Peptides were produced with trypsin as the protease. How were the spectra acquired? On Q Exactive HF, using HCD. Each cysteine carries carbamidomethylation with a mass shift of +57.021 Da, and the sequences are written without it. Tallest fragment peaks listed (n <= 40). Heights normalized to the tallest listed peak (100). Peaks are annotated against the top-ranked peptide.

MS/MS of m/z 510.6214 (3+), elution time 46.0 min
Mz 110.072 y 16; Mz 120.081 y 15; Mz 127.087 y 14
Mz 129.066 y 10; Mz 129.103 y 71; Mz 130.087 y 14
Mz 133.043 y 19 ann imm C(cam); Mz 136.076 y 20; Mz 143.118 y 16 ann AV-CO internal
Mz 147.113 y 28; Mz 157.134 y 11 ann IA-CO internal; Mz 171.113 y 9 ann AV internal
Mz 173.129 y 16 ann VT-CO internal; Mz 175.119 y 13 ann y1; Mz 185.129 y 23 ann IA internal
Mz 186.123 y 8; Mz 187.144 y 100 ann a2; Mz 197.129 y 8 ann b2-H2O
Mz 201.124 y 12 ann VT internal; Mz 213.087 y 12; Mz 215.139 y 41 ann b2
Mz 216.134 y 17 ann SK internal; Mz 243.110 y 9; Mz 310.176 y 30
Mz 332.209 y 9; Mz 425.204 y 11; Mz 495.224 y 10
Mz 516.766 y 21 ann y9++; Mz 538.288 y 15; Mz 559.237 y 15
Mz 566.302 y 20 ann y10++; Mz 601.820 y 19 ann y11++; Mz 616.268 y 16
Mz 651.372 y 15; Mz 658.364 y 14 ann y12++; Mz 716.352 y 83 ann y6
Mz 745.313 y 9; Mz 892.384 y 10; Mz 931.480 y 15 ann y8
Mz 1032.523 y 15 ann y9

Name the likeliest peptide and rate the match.
TIIAVTSKPCQVGR
Assignment confidence: 99%
Probable co-eluting peptide: AGNQLLDYK (2+), giving b2 129.066, y1 147.113, b3 243.110, y2 310.176, y3 425.204, y4 538.288, y5 651.372